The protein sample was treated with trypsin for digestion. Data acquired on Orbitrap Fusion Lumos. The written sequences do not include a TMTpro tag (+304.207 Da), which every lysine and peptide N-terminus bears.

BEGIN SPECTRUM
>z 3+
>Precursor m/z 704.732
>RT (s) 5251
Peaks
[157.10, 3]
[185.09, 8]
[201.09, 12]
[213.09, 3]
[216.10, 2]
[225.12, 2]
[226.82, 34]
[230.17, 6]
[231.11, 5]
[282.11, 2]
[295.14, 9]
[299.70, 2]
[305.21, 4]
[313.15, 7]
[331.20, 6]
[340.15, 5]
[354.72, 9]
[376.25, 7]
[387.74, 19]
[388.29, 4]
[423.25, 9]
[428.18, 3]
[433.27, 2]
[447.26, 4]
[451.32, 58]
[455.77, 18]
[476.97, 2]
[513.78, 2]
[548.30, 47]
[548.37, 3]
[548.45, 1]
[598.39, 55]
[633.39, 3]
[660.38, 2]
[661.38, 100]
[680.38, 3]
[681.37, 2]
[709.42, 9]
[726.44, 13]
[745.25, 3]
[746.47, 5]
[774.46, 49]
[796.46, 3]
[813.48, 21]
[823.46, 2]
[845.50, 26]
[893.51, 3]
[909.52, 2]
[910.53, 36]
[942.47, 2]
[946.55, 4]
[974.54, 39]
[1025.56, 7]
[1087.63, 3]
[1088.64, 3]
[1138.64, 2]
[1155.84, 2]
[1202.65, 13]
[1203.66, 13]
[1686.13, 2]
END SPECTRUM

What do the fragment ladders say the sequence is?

From precursor m/z 704.732 and charge 3+, the neutral mass comes to 2111.174 Da.

y ladder (C-terminus first), start = water + proton (19.018):
y1 451.32: +432.30 = K(+304.21)
y2 598.39: +147.07 = F
y3 726.44: +128.05 = Q
y4 813.48: +87.04 = S
y5 910.53: +97.05 = P
y6 1025.56: +115.03 = D
y7 1138.64: +113.08 = L/I
Subtracting the last y ion from MH+: 973.54 = a stretch of undetermined residues

b-ion series, N-terminus onward, starting at 1.007 (a proton):
b1 376.25: +375.24 = A with the terminal +304.21
b2 433.27: +57.02 = G
b3 548.30: +115.03 = D
b4 661.38: +113.08 = L/I
b5 774.46: +113.08 = L/I
b6 845.50: +71.04 = A
b7 974.54: +129.04 = E
b8 1087.63: +113.09 = L/I
b9 1202.65: +115.02 = D

The matching peptide is AGDLLAEIDPSQFK; 2111.176 Da is its calculated mass. Caveat: nothing in these steps tells L from I.

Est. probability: 99%
Marked peaks:
661.38 → b4
451.32 → y1
598.39 → y2
774.46 → b5
548.30 → b3
974.54 → b7
910.53 → y5
845.50 → b6
813.48 → y4
455.77 → y5^2
1203.66 → b9 isotope
1202.65 → b9
726.44 → y3
201.09 → int(AE)
709.42 → y3-17
295.14 → int(PSQ-18)
185.09 → int(PS)
313.15 → int(PSQ)
1025.56 → y6
376.25 → b1
746.47 → a5
305.21 → cleaved tag
447.26 → y5-17^2
946.55 → a7
1088.64 → b8 isotope
1087.63 → b8
633.39 → a4
428.18 → int(DPSQ)
157.10 → int(PS-28)
213.09 → int(DP)
796.46 → y4-17
216.10 → int(SQ)
299.70 → y2^2
433.27 → b2
1138.64 → y7